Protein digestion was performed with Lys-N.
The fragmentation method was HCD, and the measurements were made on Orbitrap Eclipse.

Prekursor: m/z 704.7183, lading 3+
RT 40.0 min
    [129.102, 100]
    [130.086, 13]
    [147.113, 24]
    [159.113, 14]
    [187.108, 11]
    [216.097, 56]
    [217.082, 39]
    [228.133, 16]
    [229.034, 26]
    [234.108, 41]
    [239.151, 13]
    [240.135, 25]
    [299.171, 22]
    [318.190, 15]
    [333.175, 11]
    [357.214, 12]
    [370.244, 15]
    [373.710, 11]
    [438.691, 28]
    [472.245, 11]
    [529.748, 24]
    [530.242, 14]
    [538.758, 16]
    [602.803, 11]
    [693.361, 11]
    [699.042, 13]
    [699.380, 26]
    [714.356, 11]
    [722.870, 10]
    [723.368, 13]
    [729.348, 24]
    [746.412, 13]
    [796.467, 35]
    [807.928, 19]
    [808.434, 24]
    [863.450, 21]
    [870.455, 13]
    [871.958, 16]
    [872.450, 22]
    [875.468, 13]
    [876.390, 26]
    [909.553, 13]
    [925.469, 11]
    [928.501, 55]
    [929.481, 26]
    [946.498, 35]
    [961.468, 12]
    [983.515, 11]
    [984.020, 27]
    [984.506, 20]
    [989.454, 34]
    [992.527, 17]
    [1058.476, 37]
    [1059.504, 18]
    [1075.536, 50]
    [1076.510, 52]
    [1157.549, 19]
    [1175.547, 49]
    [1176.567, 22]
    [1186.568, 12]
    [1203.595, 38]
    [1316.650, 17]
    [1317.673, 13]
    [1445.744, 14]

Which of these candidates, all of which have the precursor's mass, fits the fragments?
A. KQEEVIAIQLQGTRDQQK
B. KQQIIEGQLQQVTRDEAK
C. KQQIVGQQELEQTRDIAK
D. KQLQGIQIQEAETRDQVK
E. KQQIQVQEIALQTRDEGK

Chosen: D (KQLQGIQIQEAETRDQVK).

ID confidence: 99%
Annotated peaks:
129.102: y1-H2O
928.501: y16(2+)
1075.536: y9
1203.595: y10
796.467: b7
946.498: y8
984.020: y17-NH3(2+)
929.481: y8-NH3
699.380: p-NH3(3+) M+1
240.135: b2-NH3
808.434: y14(2+) M+1
147.113: y1
299.171: internal LQG
863.450: y15-NH3(2+)
807.928: y14(2+)
992.527: y17(2+)
871.958: y15(2+)
370.244: b3
239.151: b2-H2O
909.553: b8
699.042: p-NH3(3+)
746.412: y6
130.086: y1-NH3
875.468: y7
723.368: y12(2+) M+1
1186.568: y10-NH3
357.214: y3-NH3
925.469: b16-NH3(2+)
983.515: b17(2+)
472.245: y4-NH3
373.710: y6(2+)
714.356: y12-NH3(2+)
722.870: y12(2+)